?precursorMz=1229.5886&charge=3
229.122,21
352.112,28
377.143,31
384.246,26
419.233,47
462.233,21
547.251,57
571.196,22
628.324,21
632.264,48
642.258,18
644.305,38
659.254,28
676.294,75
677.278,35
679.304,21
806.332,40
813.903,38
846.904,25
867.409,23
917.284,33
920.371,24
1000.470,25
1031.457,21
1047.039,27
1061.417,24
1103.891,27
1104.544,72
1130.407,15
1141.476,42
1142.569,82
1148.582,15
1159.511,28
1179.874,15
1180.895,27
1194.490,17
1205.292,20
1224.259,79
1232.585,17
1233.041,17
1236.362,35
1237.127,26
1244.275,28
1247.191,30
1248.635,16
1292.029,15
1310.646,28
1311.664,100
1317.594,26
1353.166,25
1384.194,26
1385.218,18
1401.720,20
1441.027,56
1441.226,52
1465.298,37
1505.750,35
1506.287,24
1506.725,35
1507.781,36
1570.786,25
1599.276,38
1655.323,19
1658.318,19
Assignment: FNDLGEENFQGLVLIAFSQYLQQC(cam)PFDEHVK with an M+1 precursor
Confidence: 0.40
Not ruled out: FN(deam)DLGEENFQGLVLIAFSQYLQQC(cam)PFDEHVK, 0.10; FNDLGEEN(deam)FQGLVLIAFSQYLQQC(cam)PFDEHVK, 0.10
Fragment matches (best match):
229.122,21 = unknown
352.112,28 = unknown
377.143,31 = b3
384.246,26 = unknown
419.233,47 = unknown
462.233,21 = unknown
547.251,57 = b5
571.196,22 = unknown
628.324,21 = unknown
632.264,48 = unknown
642.258,18 = unknown
644.305,38 = y10^2
659.254,28 = unknown
676.294,75 = b6
677.278,35 = unknown
679.304,21 = unknown
806.332,40 = unknown
813.903,38 = unknown
846.904,25 = unknown
867.409,23 = unknown
917.284,33 = unknown
920.371,24 = unknown
1000.470,25 = unknown
1031.457,21 = y8
1047.039,27 = unknown
1061.417,24 = unknown
1103.891,27 = unknown
1104.544,72 = unknown
1130.407,15 = unknown
1141.476,42 = unknown
1142.569,82 = unknown
1148.582,15 = unknown
1159.511,28 = y9
1179.874,15 = unknown
1180.895,27 = unknown
1194.490,17 = b10
1205.292,20 = unknown
1224.259,79 = unknown
1232.585,17 = unknown
1233.041,17 = unknown
1236.362,35 = unknown
1237.127,26 = unknown
1244.275,28 = unknown
1247.191,30 = unknown
1248.635,16 = unknown
1292.029,15 = unknown
1310.646,28 = y22^2
1311.664,100 = unknown
1317.594,26 = unknown
1353.166,25 = unknown
1384.194,26 = y23^2
1385.218,18 = unknown
1401.720,20 = unknown
1441.027,56 = unknown
1441.226,52 = y24^2
1465.298,37 = unknown
1505.750,35 = y25^2
1506.287,24 = unknown
1506.725,35 = unknown
1507.781,36 = unknown
1570.786,25 = unknown
1599.276,38 = unknown
1655.323,19 = y28^2
1658.318,19 = unknown

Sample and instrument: The biological source of the sample is Ovis aries. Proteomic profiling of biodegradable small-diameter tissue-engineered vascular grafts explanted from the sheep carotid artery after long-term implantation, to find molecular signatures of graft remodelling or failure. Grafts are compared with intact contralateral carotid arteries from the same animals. The protease here was trypsin. Instrument: timsTOF Pro.